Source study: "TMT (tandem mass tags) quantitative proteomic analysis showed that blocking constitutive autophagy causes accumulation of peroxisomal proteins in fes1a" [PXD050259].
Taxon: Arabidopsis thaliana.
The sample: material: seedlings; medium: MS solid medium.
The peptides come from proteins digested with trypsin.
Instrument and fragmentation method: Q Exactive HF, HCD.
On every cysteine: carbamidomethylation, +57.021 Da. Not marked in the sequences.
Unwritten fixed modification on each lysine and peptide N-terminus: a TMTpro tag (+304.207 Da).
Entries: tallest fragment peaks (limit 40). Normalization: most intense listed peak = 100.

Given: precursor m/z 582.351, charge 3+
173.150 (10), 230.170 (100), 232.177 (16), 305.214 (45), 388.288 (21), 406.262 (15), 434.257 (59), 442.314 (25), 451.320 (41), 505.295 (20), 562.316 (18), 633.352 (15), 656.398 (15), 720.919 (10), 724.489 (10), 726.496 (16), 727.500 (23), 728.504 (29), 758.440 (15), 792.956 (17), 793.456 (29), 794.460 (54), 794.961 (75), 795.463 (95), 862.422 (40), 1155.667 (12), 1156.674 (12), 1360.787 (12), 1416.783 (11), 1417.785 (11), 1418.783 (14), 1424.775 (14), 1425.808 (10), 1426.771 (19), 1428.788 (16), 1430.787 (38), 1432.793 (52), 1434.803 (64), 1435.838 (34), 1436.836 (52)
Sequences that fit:
1. EAGAGGDKK, 99%
Monoisotopic mass: 1744.0301 Da
Intensity explained: 25%
Bond coverage: 6 of 8
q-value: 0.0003
Measured neutral mass: 1744.031 Da
Marked peaks: {"305.214": "cleaved tag", "406.262": "a1", "434.257": "b1", "442.314": "y2++", "451.320": "y1", "505.295": "b2", "562.316": "b3", "633.352": "b4", "656.398": "y8++", "862.422": "b7"}